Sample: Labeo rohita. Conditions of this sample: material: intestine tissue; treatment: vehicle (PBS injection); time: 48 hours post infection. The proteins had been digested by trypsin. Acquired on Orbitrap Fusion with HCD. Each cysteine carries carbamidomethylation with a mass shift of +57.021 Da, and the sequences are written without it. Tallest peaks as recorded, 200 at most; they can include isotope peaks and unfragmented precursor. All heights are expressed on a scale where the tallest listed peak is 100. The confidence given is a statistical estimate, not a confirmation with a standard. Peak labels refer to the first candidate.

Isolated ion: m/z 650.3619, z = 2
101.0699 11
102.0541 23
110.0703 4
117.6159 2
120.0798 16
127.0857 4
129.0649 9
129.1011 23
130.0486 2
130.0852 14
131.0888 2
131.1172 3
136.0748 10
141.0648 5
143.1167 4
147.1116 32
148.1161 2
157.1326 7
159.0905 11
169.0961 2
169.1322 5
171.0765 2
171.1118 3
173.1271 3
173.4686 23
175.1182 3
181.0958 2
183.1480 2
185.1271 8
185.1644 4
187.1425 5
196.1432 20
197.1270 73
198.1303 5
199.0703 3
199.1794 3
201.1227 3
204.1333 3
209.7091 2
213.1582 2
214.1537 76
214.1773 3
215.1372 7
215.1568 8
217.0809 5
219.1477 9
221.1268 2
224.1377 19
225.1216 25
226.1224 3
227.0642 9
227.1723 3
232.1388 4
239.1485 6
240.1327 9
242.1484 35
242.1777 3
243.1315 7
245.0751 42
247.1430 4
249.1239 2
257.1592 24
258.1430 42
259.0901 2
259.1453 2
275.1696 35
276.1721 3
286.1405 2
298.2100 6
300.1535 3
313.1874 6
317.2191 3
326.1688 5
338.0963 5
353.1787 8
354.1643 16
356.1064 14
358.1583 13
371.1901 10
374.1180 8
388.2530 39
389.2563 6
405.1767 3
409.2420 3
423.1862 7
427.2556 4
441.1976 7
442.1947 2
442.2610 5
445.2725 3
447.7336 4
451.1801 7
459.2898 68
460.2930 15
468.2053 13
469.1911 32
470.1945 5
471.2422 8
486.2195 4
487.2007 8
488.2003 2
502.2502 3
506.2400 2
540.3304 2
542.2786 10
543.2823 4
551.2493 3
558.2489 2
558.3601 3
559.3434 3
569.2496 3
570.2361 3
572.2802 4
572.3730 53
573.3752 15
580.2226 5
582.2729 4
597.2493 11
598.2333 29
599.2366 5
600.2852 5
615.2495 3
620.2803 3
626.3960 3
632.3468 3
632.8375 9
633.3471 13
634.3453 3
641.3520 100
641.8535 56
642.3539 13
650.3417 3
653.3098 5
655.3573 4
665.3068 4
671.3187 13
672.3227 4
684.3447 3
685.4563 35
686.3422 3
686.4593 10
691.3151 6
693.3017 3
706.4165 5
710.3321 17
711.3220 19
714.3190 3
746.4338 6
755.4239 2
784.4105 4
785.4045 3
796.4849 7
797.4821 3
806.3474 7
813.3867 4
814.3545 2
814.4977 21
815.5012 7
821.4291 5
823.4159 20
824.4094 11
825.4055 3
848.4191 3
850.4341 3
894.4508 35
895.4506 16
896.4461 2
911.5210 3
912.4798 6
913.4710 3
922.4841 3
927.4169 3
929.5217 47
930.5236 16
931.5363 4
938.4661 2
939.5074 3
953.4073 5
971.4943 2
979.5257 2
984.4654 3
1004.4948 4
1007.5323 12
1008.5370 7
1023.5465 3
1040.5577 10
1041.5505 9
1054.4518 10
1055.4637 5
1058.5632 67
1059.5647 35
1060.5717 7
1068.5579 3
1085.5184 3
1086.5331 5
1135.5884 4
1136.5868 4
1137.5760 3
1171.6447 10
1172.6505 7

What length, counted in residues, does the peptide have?
Residue count: 11.

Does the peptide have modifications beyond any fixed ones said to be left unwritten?
No.

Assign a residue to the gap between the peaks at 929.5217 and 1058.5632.
Difference 129.0415, in line with glutamate (E) (residue mass 129.0426).

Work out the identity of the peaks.
a1 101.07; imm(E) 102.05; y1-H2O 129.10; y1-NH3 130.09; y1-NH3 iso1 131.09; y1 147.11; y1 iso1 148.12; int. LA-CO 157.13; int. LA 185.13; int. LL-CO 199.18; a2 214.15; int. LE-CO 215.14; a2 iso1 215.16; int. ED-CO 217.08; b2-H2O 224.14; b2-NH3 225.12; b2-NH3 iso1 226.12; int. ED-H2O 227.06; int. LL 227.17; b2 242.15; int. LE 243.13; int. ED 245.08; y2-H2O 257.16; y2-NH3 258.14; y2-NH3 iso1 259.15; y2 275.17; y2 iso1 276.17; int. LLA 298.21; int. ALQ 313.19; b3-H2O 353.18; b3-NH3 354.16; int. EDE-H2O 356.11; int. LED 358.16; b3 371.19; int. EDE 374.12; y3 388.25; y3 iso1 389.26; int. ELLA 427.26; y4-NH3 442.26; y4 459.29; y4 iso1 460.29; b4-H2O 468.21; b4-NH3 469.19; b4-NH3 iso1 470.19; int. DELL 471.24; b4 486.22; int. LEDE 487.20; int. LEDE iso1 488.20; y5 572.37; y5 iso1 573.38; b5-H2O 597.25; b5-NH3 598.23; b5-NH3 iso1 599.24; parent-H2O 2+ 641.35; parent-H2O 2+ iso1 641.85; parent-H2O 2+ iso2 642.35; y6 685.46; y6 iso1 686.46; b6-H2O 710.33; b6-NH3 711.32; y7-H2O 796.48; y7-H2O iso1 797.48; y7 814.50; y7 iso1 815.50; b7-H2O 823.42; b8-H2O 894.45; b8-H2O iso1 895.45; b8-H2O iso2 896.45; y8-H2O 911.52; y8 929.52; y8 iso1 930.52; b9-H2O 1007.53; b9-H2O iso1 1008.54; y9-H2O 1040.56; y9 1058.56; y9 iso1 1059.56; y9 iso2 1060.57; b10-H2O 1135.59; b10-H2O iso1 1136.59; y10 1171.64; y10 iso1 1172.65

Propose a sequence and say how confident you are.
QLEDELLALQK (secure, 99%)

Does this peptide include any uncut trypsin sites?
No missed sites.

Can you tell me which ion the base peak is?
Ion parent-H2O 2+ is the peak at m/z 641.3520: the whole peptide after loss of water.

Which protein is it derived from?
Ras-related protein SEC4 (ROHU_021686, A0A498N908), residues 38 to 48; it is shared, with other genes numbering 1.

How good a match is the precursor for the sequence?
Calculation gives m/z 650.3614, hence an error of +0.8 ppm.